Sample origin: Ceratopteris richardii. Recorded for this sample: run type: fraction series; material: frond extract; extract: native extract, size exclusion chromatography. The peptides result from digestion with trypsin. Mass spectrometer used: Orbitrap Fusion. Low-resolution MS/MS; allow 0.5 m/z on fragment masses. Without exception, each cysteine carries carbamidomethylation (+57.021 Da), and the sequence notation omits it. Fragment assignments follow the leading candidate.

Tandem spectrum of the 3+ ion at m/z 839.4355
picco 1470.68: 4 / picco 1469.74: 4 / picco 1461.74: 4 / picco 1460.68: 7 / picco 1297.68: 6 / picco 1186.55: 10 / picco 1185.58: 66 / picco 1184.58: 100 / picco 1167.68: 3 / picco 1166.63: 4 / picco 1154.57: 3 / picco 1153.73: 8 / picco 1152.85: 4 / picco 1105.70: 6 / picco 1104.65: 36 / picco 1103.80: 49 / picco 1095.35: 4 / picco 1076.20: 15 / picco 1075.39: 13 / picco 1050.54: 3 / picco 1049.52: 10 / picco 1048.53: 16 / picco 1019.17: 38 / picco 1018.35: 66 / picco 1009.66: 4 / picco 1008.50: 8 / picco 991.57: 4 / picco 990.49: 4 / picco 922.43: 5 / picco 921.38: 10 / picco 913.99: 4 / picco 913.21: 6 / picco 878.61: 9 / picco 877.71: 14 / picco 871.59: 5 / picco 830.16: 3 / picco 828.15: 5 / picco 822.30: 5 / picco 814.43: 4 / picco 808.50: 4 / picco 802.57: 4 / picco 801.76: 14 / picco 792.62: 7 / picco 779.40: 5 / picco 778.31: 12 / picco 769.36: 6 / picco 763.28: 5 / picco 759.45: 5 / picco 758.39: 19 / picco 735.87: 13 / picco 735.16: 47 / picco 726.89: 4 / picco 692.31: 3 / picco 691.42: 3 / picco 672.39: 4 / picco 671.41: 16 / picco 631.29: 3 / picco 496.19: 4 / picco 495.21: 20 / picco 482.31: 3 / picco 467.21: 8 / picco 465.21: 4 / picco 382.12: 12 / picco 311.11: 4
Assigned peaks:
y6 778.31
y12++ 735.16
y15++ 877.71
y16++ 913.21
y18++ 1018.35
y19++ 1075.39
y20++ 1103.80
y22+++ 801.76
b3 311.11
b5 482.31
b7 692.31
b8++ 382.12
b11 1048.53
b5-NH3 465.21
y6 13C 779.40
b11 13C 1049.52
Sequences that fit:
1) NPVGNPLAGIDPHEIVDTRPYNK [very strong]
Molecular formula: C111H174N32O35 | Calculated mass: 2515.2819 Da | Precursor error: +1.1 ppm | Explained intensity: 35% | Backbone bonds with an ion: 8 of 22 | Protein's organism: Ceratopteris richardii | Precursor neutral mass: 2515.285 Da